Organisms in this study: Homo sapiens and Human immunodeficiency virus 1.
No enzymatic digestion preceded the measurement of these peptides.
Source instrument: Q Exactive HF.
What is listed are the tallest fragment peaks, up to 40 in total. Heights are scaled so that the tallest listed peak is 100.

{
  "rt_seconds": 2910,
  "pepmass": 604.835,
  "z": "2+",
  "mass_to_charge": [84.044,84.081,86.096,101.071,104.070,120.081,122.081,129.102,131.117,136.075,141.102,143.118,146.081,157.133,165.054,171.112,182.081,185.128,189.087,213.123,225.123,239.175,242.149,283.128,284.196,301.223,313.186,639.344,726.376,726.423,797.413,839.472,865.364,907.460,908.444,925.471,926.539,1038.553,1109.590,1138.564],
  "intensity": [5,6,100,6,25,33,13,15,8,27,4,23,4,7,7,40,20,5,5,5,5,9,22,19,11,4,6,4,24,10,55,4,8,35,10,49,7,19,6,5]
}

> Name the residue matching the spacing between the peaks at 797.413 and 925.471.
Gap: 128.058 | Match: glutamine (Q) | Residue mass: 128.059

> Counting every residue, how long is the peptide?
It contains 11 residues.

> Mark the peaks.
182.081 [y1] | 283.128 [y2] | 639.344 [y5] | 726.376 [y6] | 797.413 [y7] | 925.471 [y8] | 1038.553 [y9] | 1109.590 [y10] | 171.112 [b2] | 284.196 [b3] | 726.423 [b7] | 926.539 [b9] | 907.460 [y8-H2O] | 908.444 [y8-NH3] | 143.118 [a2] | 157.133 [internal AI-CO] | 185.128 [internal AI] | 189.087 [internal ST] | 242.149 [internal IQ] | 313.186 [internal AIQ] | 84.044 [immonium Q-NH3] | 86.096 [immonium L/I] | 101.071 [immonium Q] | 136.075 [immonium Y]

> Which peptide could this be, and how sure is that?
VAIQASRISTY (very strong, 99%)